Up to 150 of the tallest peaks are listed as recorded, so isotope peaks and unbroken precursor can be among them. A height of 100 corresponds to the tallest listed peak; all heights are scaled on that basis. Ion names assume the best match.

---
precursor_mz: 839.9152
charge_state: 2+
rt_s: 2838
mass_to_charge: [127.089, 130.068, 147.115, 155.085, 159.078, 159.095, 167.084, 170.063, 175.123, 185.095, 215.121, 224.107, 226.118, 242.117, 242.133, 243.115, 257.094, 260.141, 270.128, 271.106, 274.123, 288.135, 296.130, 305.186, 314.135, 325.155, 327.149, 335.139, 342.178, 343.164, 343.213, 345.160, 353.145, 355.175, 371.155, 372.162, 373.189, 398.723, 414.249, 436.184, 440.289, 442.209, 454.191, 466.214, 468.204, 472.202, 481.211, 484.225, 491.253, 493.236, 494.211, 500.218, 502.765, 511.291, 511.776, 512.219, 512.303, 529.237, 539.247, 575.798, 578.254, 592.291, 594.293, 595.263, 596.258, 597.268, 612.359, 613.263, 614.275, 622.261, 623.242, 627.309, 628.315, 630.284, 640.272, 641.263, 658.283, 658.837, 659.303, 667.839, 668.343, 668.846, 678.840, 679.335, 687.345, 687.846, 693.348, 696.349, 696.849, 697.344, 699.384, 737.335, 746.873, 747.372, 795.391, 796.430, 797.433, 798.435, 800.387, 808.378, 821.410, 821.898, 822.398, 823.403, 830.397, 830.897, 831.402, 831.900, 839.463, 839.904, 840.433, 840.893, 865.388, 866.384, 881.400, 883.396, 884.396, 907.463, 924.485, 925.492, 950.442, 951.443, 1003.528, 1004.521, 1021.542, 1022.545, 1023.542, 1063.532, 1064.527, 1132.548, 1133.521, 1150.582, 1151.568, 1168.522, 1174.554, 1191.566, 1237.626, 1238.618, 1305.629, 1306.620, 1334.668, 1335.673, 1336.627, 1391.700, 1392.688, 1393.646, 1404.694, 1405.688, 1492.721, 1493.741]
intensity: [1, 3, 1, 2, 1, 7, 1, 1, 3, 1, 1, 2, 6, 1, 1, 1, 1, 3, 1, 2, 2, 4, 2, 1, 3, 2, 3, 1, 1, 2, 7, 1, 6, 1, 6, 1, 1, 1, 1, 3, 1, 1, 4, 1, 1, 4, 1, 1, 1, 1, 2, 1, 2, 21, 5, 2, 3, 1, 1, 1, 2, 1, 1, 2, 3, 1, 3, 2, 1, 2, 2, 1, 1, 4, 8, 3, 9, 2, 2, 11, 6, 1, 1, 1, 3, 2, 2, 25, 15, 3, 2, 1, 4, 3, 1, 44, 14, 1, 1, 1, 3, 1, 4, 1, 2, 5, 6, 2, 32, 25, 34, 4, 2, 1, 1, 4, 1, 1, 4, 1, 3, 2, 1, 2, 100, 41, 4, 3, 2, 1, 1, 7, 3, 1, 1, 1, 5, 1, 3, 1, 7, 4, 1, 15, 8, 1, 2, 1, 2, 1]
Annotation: internal-TG (159.078), internal-PQ (226.118), a2 (260.141), b2-H2O (270.128), b2 (288.135), internal-PSE (314.135), b3-H2O (327.149), internal-TGPS (343.164), y3 (343.213), b3 (345.160), internal-GPSE (371.155), internal-GPSE M+1 (372.162), y8 2+ (398.723), y4 (414.249), b4 (442.209), y10-NH3 2+ (502.765), y5 (511.291), b5 (529.237), internal-PSEPQ (539.247), y11 2+ (575.798), y6 (612.359), a6 (630.284), b6-H2O (640.272), b6 (658.283), y13-H2O 2+ (658.837), y13 2+ (667.839), y13 2+ M+1 (668.343), y13 2+ M+2 (668.846), y14-H2O 2+ (687.345), y14-H2O 2+ M+1 (687.846), y14 2+ (696.349), y14 2+ M+1 (696.849), y7 (699.384), b7-H2O (737.335), y15 2+ (746.873), y15 2+ M+1 (747.372), y8 (796.430), y8 M+1 (797.433), y8 M+2 (798.435), prec-H2O 2+ (830.897), prec-NH3 2+ (831.402), prec-NH3 2+ M+1 (831.900), b8-H2O (865.388), b8-H2O M+1 (866.384), b8 (883.396), b8 M+1 (884.396), y9-NH3 (907.463), y9 (924.485), y9 M+1 (925.492), y10-H2O (1003.528), y10-NH3 (1004.521), y10 (1021.542), y10 M+1 (1022.545), y10 M+2 (1023.542), y11 (1150.582), b11 (1168.522), y12 (1237.626), y12 M+1 (1238.618), y13 (1334.668), y13 M+1 (1335.673), b13 (1336.627), y14 (1391.700), y15 (1492.721)
Proposed sequence: WTGPSEPQPSTPAPAR [very high, 99%]
Calculated monoisotopic mass: 1677.8111 Da | Precursor error: +2.8 ppm | Backbone bonds with an ion: 13 of 15 | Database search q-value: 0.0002 | Protein match: Transmembrane protein 82 (Tmem82, A0ABK0L370) | Protein positions: 382-397 | Protein's organism: Rattus norvegicus | Precursor neutral mass: 1677.816 Da | Order taken from the database: P14-R16

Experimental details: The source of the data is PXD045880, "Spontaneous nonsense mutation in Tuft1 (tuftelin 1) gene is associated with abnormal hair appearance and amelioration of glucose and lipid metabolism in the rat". This sample is of Rattus norvegicus origin. Sample details: strain: BXH6 recombinant inbred; material: liver; genotype: wild type. For digestion, trypsin was used. The fragmentation method was HCD, and the measurements were made on Orbitrap Exploris 480.